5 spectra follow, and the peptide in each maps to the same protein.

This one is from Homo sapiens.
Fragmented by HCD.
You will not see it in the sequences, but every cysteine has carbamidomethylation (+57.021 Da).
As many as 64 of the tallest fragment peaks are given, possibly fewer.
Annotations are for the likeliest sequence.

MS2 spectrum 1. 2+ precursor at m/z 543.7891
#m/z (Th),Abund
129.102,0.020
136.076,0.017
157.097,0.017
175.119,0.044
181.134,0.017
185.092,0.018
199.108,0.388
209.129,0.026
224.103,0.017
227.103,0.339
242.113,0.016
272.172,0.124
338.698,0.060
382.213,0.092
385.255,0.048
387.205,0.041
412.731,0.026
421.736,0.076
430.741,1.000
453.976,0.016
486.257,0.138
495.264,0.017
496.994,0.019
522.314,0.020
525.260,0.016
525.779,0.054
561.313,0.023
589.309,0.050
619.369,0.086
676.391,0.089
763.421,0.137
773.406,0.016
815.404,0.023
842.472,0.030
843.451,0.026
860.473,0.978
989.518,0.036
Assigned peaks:
  175.119 y1 +R
  272.172 y2 +P
  385.255 y3 +L
  522.314 y4 +H
  619.369 y5 +P
  676.391 y6 +G
  338.698 y6^2
  763.421 y7 +S
  382.213 y7^2
  860.473 y8 +P
  430.741 y8^2
  989.518 y9 +E
  495.264 y9^2
  227.103 b2 +PE
  815.404 b8
  843.451 y8-17
  421.736 y8-18^2
  486.257 y9-18^2
  199.108 a2
  157.097 int(PS-28)
  185.092 int(PS)
  224.103 int(PSG-18)
  242.113 int(PSG)
  589.309 int(PSGPHL)
Call: PEPSGPHLPR [99%]

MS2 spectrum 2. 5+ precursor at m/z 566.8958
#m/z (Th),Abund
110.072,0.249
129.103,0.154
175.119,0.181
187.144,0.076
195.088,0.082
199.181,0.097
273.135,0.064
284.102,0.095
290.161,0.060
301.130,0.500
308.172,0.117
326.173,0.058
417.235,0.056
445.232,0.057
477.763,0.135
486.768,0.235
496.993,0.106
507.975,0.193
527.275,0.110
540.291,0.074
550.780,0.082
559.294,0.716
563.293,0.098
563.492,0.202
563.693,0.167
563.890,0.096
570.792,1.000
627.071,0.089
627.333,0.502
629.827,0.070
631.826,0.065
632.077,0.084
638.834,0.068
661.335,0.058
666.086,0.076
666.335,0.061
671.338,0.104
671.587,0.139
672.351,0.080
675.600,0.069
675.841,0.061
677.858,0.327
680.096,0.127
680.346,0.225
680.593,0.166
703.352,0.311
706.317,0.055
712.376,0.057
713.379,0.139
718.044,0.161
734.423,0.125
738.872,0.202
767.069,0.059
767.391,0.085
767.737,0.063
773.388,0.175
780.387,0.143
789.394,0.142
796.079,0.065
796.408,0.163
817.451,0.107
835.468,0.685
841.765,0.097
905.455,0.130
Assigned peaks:
  175.119 y1 +R
  540.291 y4 +EVH
  527.275 y8^2
  570.792 y9^2 +S
  627.333 y10^2 +I
  677.858 y11^2 +T
  713.379 y12^2 +A
  905.455 y16^2
  718.044 y19^3 +SVR
  767.069 y20^3 +F
  796.079 y21^3 +S
  841.765 y22^3 +H
  308.172 b3 +LGH
  445.232 b4 +H
  638.834 b12^2
  703.352 b13^2 +E
  738.872 b14^2 +A
  789.394 b15^2 +T
  290.161 b3-18
  629.827 b12-18^2
  780.387 b15-18^2
  417.235 a4
  563.293 prec-18^5
  563.492 prec-17^5
  195.088 int(GH)
  110.072 immonium H
  563.693 prec-17^5 iso1
  563.890 prec-17^5 iso2
  796.408 y21^3 iso1
Call: LGHHSFSVRPGTEATISIREDEVHR [99%]

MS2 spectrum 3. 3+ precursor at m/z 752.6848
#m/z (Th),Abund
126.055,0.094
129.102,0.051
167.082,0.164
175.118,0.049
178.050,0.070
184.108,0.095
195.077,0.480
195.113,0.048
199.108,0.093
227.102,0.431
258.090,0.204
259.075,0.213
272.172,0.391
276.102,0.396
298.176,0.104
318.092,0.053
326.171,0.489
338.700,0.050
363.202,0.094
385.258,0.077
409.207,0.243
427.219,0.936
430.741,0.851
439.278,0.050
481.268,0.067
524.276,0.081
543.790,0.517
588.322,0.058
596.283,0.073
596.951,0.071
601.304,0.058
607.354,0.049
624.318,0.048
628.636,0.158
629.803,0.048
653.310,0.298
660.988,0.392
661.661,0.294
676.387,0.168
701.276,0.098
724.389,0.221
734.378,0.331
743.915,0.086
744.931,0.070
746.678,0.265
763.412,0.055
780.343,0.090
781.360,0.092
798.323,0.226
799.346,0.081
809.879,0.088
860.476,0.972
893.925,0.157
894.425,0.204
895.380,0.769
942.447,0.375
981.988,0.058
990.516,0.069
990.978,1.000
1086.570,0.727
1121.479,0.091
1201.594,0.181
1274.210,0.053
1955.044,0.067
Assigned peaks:
  175.118 y1 +R
  272.172 y2 +P
  385.258 y3 +L
  676.387 y6 +GPH
  338.700 y6^2
  763.412 y7 +S
  860.476 y8 +P
  430.741 y8^2
  1086.570 y10 +PE
  543.790 y10^2
  1201.594 y11 +D
  601.304 y11^2
  781.360 y15^2
  809.879 y16^2 +G
  893.925 y18^2 +PA
  942.447 y19^2 +P
  628.636 y19^3
  990.978 y20^2 +P
  660.988 y20^3
  276.102 b2 +QM(ox)
  258.090 b2-18
  259.075 b2-17
  746.678 prec-18^3
  195.113 int(PP)
  199.108 int(PE-28)
  227.102 int(PE)
  318.092 int(SDD)
  363.202 int(PPPA)
  894.425 y18^2 iso1
Call: QM(ox)PPPAGGTSDDPEPSGPHLPR [99%]

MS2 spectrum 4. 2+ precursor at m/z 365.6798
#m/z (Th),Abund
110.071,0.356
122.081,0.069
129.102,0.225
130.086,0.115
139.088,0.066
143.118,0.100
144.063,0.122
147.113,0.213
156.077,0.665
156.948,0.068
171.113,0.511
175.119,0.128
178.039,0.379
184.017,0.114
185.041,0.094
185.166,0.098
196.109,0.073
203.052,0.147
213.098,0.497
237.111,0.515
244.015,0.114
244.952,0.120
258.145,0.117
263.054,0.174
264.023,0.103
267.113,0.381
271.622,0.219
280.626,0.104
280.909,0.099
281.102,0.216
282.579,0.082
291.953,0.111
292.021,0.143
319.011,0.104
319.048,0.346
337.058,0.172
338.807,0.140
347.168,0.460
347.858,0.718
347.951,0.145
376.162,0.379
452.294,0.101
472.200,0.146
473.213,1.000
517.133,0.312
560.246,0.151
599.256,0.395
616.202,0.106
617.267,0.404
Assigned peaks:
  156.077 y1 +H
  213.098 y2 +G
  376.162 y3 +Y
  473.213 y4 +P
  237.111 y4^2
  560.246 y5 +S
  280.626 y5^2
  617.267 y6 +G
  171.113 b2 +LG
  258.145 b3 +S
  271.622 y5-18^2
  599.256 y6-18
  143.118 a2
  110.071 immonium H
Call: LGSPYGH [99%]

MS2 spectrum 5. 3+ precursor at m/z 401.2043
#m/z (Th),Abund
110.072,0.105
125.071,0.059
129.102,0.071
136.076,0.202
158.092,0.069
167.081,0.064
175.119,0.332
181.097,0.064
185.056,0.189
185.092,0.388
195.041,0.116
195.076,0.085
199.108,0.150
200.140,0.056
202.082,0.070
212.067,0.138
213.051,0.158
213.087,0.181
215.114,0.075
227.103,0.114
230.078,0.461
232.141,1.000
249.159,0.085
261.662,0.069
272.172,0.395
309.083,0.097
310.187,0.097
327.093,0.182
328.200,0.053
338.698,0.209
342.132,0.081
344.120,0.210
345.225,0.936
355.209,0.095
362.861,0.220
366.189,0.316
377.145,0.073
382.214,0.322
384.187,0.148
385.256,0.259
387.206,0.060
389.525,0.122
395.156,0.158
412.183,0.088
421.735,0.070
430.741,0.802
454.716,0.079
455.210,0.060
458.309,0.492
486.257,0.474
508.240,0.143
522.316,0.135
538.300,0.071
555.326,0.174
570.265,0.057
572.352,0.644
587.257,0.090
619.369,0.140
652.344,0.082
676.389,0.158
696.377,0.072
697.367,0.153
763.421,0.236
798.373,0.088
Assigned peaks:
  175.119 y1 +R
  272.172 y2 +P
  385.256 y3 +L
  522.316 y4 +H
  261.662 y4^2
  619.369 y5 +P
  310.187 y5^2
  676.389 y6 +G
  338.698 y6^2
  763.421 y7 +S
  382.214 y7^2
  430.741 y8^2 +P
  362.861 y10^3 +PE
  213.087 b2 +DP
  342.132 b3 +E
  158.092 y1-17
  421.735 y8-18^2
  486.257 y9-18^2
  195.076 b2-18
  185.092 a2
  110.072 immonium H
Call: DPEPSGPHLPR [99%]

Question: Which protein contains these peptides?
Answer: Epithelial sodium channel subunit delta (SCNN1D, P51172).

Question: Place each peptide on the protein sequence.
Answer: LGHHSFSVRPGTEATISIREDEVHR (502-526), LGSPYGH (527-533), QMPPPAGGTSDDPEPSGPHLPR (754-775), DPEPSGPHLPR (765-775), PEPSGPHLPR (766-775).

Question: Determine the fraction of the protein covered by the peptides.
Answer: Coverage 7% (54/802 residues).